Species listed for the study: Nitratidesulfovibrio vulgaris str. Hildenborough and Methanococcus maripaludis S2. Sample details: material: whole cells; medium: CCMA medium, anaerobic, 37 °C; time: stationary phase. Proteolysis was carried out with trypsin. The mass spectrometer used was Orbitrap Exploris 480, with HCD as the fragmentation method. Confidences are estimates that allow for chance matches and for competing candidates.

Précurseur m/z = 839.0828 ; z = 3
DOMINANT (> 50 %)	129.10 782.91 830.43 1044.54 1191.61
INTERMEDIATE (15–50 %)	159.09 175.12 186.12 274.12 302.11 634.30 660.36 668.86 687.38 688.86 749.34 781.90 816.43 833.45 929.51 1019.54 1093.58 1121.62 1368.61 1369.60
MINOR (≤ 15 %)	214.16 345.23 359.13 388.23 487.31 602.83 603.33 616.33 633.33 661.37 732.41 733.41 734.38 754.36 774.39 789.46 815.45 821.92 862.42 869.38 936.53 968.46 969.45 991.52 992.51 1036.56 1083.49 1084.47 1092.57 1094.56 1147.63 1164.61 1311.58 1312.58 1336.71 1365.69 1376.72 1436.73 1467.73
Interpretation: RFTEVVTWKGPMDVDYMDAVR
Confidence: 0.99
Modifications: none | Molecular formula: C112H171N29O33S2 | Precursor mass error: +9.1 ppm | Intensity explained: 26% | Backbone bonds with an ion: 12 of 20 | Protein: Aldehyde:ferredoxin oxidoreductase, tungsten-containing, putative (DVU_0687, Q72E91) | Taxon: Nitratidesulfovibrio vulgaris
Peaks accounted for: [(816.43, "b7-NH3"), (175.12, "y1"), (1369.60, "y12+i"), (1368.61, "y12"), (833.45, "b7"), (1019.54, "b8"), (159.09, "immonium W"), (1147.63, "b9"), (968.46, "y8"), (1312.58, "y11+i"), (732.41, "b6"), (774.39, "b13^2"), (869.38, "y7"), (754.36, "y6"), (345.23, "y3"), (1311.58, "y11"), (1083.49, "y9"), (815.45, "b7-H2O"), (603.33, "b10^2+i"), (633.33, "b5"), (602.83, "b10^2")]
Looks chimeric with: DWGKFDIEAEVVNR, charge 2, m/z 839.43; its peaks: b2 302.11, b3 359.13, y3 388.23, b5 634.30, y6 687.38, b7 862.42, y8 929.51, y9 1044.54, y10 1191.61, y12 1376.72